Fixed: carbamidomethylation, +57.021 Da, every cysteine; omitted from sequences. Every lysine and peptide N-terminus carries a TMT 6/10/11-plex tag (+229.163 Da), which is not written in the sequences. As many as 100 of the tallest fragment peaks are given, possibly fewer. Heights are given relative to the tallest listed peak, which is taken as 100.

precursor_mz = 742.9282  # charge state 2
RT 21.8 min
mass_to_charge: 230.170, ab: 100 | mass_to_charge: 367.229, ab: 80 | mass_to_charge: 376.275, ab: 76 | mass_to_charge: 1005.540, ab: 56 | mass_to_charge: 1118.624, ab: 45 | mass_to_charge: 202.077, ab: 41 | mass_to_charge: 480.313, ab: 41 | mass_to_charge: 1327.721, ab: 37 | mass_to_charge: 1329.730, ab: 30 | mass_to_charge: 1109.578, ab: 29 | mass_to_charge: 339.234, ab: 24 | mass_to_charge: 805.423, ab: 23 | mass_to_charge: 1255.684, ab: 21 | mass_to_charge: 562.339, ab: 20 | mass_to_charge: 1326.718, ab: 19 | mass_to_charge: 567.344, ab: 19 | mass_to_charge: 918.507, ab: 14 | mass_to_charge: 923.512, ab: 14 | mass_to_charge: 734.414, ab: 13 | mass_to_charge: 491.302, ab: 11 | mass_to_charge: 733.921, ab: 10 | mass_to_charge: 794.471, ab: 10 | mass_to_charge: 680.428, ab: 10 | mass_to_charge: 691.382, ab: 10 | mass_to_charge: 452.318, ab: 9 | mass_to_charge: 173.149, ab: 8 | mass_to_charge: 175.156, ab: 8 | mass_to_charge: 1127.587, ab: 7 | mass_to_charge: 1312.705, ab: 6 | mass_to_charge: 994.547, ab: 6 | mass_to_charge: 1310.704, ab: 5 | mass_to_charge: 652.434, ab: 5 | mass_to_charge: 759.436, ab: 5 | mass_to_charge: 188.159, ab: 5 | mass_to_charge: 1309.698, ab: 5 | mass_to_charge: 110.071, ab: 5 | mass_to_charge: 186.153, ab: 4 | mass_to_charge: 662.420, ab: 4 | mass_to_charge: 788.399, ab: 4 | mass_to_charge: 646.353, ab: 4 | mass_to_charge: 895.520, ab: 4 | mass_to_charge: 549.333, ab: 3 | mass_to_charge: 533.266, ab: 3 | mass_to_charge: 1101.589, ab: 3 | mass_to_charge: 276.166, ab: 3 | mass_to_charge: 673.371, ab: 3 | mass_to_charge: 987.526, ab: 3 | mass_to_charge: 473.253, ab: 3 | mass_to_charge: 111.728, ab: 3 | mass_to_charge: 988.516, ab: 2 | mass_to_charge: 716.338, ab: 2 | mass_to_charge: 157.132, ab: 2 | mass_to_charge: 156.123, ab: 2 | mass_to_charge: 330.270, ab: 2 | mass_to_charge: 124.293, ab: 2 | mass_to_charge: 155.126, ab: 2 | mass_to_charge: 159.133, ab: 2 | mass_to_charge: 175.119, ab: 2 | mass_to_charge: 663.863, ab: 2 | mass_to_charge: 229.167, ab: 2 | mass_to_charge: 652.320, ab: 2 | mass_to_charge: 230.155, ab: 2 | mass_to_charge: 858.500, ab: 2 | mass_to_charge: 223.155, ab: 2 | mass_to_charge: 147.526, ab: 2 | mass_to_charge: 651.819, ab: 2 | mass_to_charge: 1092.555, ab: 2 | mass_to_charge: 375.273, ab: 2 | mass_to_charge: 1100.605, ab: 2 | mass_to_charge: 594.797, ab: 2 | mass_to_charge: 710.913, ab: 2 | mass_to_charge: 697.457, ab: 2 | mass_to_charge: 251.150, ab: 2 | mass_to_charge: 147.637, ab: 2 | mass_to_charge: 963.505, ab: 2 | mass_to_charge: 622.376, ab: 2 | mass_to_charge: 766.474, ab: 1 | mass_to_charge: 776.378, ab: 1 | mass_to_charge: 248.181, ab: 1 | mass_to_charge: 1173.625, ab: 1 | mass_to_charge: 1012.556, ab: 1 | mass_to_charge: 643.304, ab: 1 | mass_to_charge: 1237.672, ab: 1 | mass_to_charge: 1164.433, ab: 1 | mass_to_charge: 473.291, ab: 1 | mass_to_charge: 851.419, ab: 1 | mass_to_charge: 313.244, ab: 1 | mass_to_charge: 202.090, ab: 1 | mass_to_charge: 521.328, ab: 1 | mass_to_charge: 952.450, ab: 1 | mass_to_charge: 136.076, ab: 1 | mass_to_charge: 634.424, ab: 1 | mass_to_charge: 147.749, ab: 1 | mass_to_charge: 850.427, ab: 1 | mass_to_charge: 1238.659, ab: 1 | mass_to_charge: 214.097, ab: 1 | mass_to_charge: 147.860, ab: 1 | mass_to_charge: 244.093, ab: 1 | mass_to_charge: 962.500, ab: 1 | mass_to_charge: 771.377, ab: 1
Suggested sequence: HISLNEADK, probability 99%
PTMs: only the fixed ones; Molecular formula: C59[13C]8H111N15[15N]2O20; Mass error: +1.2 ppm; Bonds covered: 8 of 8; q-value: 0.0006; Precursor neutral mass: 1483.842 Da; Order taken from the database: none
Ion assignments: 110.071 (imm H) | 230.170 (intact tag) | 244.093 (internal-NE) | 339.234 (a1) | 367.229 (b1) | 376.275 (y1) | 452.318 (a2) | 473.291 (y2-H2O) | 480.313 (b2) | 491.302 (y2) | 549.333 (b3-H2O) | 562.339 (y3) | 567.344 (b3) | 652.434 (a4) | 662.420 (b4-H2O) | 673.371 (y4-H2O) | 680.428 (b4) | 691.382 (y4) | 733.921 (prec-H2O(2+)) | 734.414 (prec-NH3(2+)) | 766.474 (a5) | 788.399 (y5-NH3) | 794.471 (b5) | 805.423 (y5) | 895.520 (a6) | 918.507 (y6) | 923.512 (b6) | 987.526 (y7-H2O) | 988.516 (y7-NH3) | 994.547 (b7) | 1005.540 (y7) | 1092.555 (b8-NH3) | 1100.605 (y8-H2O) | 1101.589 (y8-NH3) | 1109.578 (b8) | 1118.624 (y8)

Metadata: The sample analysed here came from Chryseobacterium sp. P567. Sample details: strain: WX1; material: cells; time: 24 h; medium: doxycycline degradation medium. Digestion of the proteins employed trypsin. Acquisition: HCD on Orbitrap Exploris 480.